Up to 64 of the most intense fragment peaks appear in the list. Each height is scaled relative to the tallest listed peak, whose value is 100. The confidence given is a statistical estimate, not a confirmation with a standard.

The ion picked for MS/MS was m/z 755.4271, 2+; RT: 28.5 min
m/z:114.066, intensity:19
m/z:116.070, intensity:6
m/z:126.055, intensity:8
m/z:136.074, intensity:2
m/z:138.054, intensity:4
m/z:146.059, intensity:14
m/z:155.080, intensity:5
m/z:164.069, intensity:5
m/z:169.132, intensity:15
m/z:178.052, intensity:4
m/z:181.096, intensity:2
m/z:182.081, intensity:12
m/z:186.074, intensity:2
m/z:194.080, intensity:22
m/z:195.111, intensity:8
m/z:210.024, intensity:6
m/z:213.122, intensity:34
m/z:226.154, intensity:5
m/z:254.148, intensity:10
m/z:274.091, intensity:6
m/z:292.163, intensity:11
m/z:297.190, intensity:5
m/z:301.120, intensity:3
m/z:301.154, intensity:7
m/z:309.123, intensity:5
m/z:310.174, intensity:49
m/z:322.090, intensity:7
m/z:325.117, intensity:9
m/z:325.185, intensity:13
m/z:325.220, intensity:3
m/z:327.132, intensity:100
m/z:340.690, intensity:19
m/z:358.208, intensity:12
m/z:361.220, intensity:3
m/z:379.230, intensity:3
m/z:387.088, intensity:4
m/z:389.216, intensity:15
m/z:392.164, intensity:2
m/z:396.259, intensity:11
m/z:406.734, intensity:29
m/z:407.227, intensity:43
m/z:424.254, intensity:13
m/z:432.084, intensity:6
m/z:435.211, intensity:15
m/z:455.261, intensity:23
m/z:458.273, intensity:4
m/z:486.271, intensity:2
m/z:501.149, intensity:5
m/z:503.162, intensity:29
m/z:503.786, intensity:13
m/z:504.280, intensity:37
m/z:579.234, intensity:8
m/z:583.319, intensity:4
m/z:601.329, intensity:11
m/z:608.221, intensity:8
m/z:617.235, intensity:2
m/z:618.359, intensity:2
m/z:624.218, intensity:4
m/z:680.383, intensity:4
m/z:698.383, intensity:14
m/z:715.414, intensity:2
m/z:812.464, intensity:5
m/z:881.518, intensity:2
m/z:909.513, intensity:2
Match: VGPVAPPPPPPPPPPP - 70% or [Carbamyl]-APLVPPPPPPPPPPP - 15%
More than one sequence is compatible with the scan.
Observed mass: 1508.840 Da
Ions assigned for the first candidate: y1 (116.070), y2 (213.122), y3 (310.174), y4 (407.227), y5 (504.280), y6 (601.329), y7 (698.383), b3 (254.148), b5 (424.254), b7 (618.359), b8 (715.414), b9 (812.464), b10 (909.513), y2-H2O (195.111), y3-H2O (292.163), y4-H2O (389.216), a3 (226.154), a5 (396.259), a10 (881.518), int. GPVA (325.185), int. PPPPP (486.271), int. PPPPPP (583.319)

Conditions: Source organism: Homo sapiens. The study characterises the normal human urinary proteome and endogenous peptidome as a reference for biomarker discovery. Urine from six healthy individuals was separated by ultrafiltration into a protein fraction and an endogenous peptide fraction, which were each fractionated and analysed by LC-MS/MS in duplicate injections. The sample: material: urine; clinical group: healthy; extract: endogenous peptide fraction (ultrafiltrate); fraction: fraction 3-5; method: LC-MS/MS, Q Exactive. Fragmented using HCD.